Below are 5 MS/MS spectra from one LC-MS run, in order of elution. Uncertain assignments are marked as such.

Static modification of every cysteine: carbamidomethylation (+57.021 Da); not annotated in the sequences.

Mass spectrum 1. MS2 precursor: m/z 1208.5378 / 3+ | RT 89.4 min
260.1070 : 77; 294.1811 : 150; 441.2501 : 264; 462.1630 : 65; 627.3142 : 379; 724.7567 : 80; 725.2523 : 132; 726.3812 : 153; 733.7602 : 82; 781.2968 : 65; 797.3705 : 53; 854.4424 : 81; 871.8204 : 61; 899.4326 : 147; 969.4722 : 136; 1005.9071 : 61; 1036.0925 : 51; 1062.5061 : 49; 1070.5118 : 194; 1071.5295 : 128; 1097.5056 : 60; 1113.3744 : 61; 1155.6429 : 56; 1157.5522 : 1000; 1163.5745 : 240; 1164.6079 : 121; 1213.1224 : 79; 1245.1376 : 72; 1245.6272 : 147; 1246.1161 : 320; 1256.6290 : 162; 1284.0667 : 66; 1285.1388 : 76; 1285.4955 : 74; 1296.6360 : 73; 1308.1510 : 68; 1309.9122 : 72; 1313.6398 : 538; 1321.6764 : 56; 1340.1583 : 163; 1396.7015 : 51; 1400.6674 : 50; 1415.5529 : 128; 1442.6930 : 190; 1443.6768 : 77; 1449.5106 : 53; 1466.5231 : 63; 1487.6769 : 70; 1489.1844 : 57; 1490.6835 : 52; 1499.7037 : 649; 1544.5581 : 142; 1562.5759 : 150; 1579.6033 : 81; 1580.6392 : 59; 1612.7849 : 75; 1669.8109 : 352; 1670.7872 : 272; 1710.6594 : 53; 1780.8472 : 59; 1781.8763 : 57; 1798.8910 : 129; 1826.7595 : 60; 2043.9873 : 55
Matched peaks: 294.1811 (y_2), 441.2501 (y_3), 627.3142 (y_5), 726.3812 (y_6), 854.4424 (y_7), 969.4722 (y_8), 1070.5118 (y_9), 1157.5522 (y_10), 1256.6290 (y_11), 1313.6398 (y_12), 1442.6930 (y_13), 1499.7037 (y_14), 1612.7849 (y_15), 1669.8109 (y_16), 899.4326 (y_17^2), 2043.9873 (y_19), 1466.5231 (b_14), 1579.6033 (b_15), 1780.8472 (y_17-17), 1449.5106 (b_14-17), 1562.5759 (b_15-17)
Best hit: TDADSESDNSDNNTIFVQGLGEGVSTDQVGEFFK with an M+1 precursor
Confidence in the match: strong
Alternative assignments: none
Intensity explained: 55%
Species: Homo sapiens
Observed mass: 3622.592 Da (M+1 peak)
Residues the ladder does not order: T1-T14, F16-V17, G30-E31, F33-K34

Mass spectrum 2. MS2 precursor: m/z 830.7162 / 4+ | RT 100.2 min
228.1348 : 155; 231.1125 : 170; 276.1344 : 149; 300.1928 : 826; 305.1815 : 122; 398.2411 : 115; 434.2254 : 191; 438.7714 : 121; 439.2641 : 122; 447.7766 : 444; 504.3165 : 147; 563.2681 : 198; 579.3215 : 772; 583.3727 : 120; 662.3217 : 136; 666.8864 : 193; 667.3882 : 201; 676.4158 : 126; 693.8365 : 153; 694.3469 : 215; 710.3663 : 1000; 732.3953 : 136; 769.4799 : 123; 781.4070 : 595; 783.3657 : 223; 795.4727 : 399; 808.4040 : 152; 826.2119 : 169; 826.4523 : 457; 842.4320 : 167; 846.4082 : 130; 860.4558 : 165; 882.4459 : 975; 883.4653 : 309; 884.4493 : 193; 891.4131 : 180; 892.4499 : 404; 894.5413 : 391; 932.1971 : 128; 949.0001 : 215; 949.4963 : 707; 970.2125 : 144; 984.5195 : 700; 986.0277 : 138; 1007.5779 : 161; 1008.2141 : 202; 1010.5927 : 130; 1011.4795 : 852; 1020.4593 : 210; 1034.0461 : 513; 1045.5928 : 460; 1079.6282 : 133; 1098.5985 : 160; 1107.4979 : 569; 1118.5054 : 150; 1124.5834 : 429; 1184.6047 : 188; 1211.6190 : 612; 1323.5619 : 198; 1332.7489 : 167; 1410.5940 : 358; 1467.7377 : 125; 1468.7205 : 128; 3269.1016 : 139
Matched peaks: 579.3215 (y_5), 710.3663 (y_6), 781.4070 (y_7), 882.4459 (y_8), 1011.4795 (y_9), 1124.5834 (y_10), 1211.6190 (y_11), 1467.7377 (y_13), 892.4499 (y_16^2), 949.0001 (y_17^2), 984.5195 (y_18^2), 1034.0461 (y_19^2), 732.3953 (y_20^3), 300.1928 (b_3), 769.4799 (b_7), 676.4158 (b_12^2), 883.4653 (y_16-18^2), 826.2119 (precursor-17^4), 228.1348 (internal NL), 949.4963 (y_17^2 iso1)
Best hit: SVLLDKIKNLQVALTSKQQSLETAMSFVAR with an M+1 precursor
Confidence in the match: strong
Alternative assignments: none
Intensity explained: 52%
Species: Homo sapiens
Observed mass: 3318.836 Da (M+1 peak)
Residues the ladder does not order: S1-L3, L4-I7, K8-L10, T15-K17, S26-R30

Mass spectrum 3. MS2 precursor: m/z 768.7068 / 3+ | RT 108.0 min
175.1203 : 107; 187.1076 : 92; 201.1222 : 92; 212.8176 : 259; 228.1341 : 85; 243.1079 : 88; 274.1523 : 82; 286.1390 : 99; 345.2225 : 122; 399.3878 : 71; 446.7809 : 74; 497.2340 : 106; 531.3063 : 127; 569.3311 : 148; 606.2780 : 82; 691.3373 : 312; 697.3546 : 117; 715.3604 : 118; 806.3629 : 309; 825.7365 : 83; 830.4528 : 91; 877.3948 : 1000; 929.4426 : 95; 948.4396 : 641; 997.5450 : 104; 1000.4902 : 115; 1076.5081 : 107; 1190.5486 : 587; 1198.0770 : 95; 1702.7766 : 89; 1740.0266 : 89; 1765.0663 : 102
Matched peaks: 175.1203 (y_1), 345.2225 (y_3), 531.3063 (y_4), 691.3373 (y_5), 806.3629 (y_6), 877.3948 (y_7), 948.4396 (y_8), 1076.5081 (y_9), 1190.5486 (y_10), 715.3604 (b_7), 929.4426 (b_9), 1000.4902 (b_10), 497.2340 (b_5-18), 697.3546 (b_7-18), 201.1222 (internal SL), 228.1341 (internal LN), 243.1079 (internal NQ), 286.1390 (internal VDA)
Best hit: ESLNASIVDAINQAADCWGIR with an M+1 precursor
Confidence in the match: strong
Alternative assignments: none
Intensity explained: 74%
Species: Homo sapiens
Observed mass: 2303.099 Da (M+1 peak)
Residues the ladder does not order: E1-I7, V8-D9, G19-I20

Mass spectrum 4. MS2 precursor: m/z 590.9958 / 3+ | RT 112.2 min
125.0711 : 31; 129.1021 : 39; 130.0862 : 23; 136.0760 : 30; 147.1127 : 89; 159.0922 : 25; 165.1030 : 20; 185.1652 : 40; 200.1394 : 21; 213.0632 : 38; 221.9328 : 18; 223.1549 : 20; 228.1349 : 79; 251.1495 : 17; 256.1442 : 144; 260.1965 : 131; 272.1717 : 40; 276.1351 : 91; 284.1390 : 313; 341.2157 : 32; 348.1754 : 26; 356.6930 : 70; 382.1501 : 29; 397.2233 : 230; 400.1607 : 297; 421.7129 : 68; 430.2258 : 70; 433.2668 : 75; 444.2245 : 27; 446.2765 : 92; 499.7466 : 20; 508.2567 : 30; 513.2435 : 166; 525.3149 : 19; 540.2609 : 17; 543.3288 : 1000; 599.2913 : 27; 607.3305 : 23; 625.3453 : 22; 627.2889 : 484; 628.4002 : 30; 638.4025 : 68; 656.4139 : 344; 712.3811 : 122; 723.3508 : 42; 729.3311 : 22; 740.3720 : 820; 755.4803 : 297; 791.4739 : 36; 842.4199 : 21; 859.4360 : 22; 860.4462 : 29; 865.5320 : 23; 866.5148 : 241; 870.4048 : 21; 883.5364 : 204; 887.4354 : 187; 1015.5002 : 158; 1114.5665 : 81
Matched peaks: 147.1127 (y_1), 260.1965 (y_2), 446.2765 (y_3), 543.3288 (y_4), 656.4139 (y_5), 755.4803 (y_6), 883.5364 (y_7), 400.1607 (b_3), 513.2435 (b_4), 627.2889 (b_5), 740.3720 (b_6), 887.4354 (b_7), 444.2245 (b_7^2), 1015.5002 (b_8), 508.2567 (b_8^2), 1114.5665 (b_9), 129.1021 (y_1-18), 130.0862 (y_1-17), 525.3149 (y_4-18), 866.5148 (y_7-17), 382.1501 (b_3-18), 723.3508 (b_6-17), 599.2913 (a_5), 712.3811 (a_6), 200.1394 (internal IN-28), 223.1549 (internal HI-28), 228.1349 (internal IN), 251.1495 (internal HI), 256.1442 (internal PW-28), 276.1351 (internal FQ), 284.1390 (internal PW), 341.2157 (internal INL), 397.2233 (internal LPW), 159.0922 (immonium W)
Best hit: DFHINLFQVLPWLK with an M+1 precursor
Confidence in the match: strong
Alternative assignments: none
Intensity explained: 87%
Species: Homo sapiens
Observed mass: 1769.966 Da (M+1 peak)
Residues the ladder does not order: D1-H3

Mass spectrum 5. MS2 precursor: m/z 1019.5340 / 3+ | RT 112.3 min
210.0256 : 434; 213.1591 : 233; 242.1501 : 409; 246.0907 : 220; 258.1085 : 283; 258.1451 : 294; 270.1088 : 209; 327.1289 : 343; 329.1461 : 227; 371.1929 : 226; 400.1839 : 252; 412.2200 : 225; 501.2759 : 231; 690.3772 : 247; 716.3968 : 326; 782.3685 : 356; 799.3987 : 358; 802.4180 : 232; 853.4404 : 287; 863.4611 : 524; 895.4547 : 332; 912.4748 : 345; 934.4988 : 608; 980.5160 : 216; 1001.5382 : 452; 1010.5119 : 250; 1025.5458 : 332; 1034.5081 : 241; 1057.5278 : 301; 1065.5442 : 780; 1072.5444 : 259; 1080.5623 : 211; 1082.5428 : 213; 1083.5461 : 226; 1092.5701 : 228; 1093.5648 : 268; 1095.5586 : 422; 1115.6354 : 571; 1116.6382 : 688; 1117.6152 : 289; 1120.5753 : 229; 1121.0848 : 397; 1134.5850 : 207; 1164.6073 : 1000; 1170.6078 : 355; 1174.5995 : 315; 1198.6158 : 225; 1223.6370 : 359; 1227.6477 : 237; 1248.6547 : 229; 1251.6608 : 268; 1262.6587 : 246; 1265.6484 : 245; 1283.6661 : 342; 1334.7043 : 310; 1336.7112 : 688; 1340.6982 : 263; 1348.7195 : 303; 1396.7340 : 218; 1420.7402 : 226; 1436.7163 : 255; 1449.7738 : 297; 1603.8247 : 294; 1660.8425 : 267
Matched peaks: 716.3968 (y_6), 863.4611 (y_7), 934.4988 (y_8), 1065.5442 (y_9), 1164.6073 (y_10), 1334.7043 (y_12), 1603.8247 (y_15), 802.4180 (y_15^2), 1660.8425 (y_16), 1072.5444 (y_20^2), 242.1501 (b_2), 799.3987 (b_7), 912.4748 (b_8), 1025.5458 (b_9), 258.1451 (y_2-17), 1120.5753 (y_21-17^2), 782.3685 (b_7-17), 895.4547 (b_8-17), 1265.6484 (b_11-17), 270.1088 (internal PGD), 327.1289 (internal GPGD), 329.1461 (internal DNV), 371.1929 (internal LQE), 1121.0848 (y_21-17^2 iso1)
Best hit: QISDNQILLQELGPGDGIVMAFDNVLQK with an M+1 precursor
Confidence in the match: moderate
Alternative assignments: QISDNQILLQ(deam)ELGPGDGIVMAFDNVLQK [very weak]
Species: Homo sapiens
Observed mass: 3055.580 Da (M+1 peak)

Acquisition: The specimen is from Homo sapiens. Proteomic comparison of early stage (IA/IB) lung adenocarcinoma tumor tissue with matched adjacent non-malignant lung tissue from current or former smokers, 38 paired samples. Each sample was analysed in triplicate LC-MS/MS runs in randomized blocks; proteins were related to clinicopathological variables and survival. The sample: material: lung tissue; clinical group: lung adenocarcinoma tumor; method: nanoLC-MS/MS, Q Exactive Plus, data-dependent, label-free. Proteins were digested with trypsin. The data were collected using HCD fragmentation.